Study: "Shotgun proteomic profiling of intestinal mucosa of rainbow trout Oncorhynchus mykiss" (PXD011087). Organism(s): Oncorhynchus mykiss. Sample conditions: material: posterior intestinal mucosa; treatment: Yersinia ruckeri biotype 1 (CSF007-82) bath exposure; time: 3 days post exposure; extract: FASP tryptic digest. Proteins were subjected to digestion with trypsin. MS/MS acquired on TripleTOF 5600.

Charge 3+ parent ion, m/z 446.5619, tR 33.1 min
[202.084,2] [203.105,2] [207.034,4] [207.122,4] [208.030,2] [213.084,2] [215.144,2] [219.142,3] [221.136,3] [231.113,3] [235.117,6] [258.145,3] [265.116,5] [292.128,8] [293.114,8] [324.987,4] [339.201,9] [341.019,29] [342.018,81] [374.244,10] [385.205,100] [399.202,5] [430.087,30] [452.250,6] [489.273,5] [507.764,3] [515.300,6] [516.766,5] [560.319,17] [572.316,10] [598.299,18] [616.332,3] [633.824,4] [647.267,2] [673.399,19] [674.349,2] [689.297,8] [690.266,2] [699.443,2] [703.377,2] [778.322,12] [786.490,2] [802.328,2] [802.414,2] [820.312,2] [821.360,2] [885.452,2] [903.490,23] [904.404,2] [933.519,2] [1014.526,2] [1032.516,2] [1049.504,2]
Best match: AAYETELADARK, 0.99
Formula: C57H92N16O21 | Monoisotopic mass: 1336.6623 Da | Matched intensity: 25% | Backbone bonds with an ion: 8 of 11 | Observed mass: 1336.664 Da | Residues the ladder does not order: T5-E6, A10-K12
Annotated peaks: [(374.244, "y3"), (399.202, "y10^3"), (452.250, "y8^2"), (489.273, "y4"), (507.764, "y9-H2O^2"), (516.766, "y9^2"), (560.319, "y5"), (598.299, "y10^2"), (633.824, "y11^2"), (647.267, "b6-H2O"), (673.399, "y6"), (903.490, "y8"), (1014.526, "y9-H2O"), (1032.516, "y9")]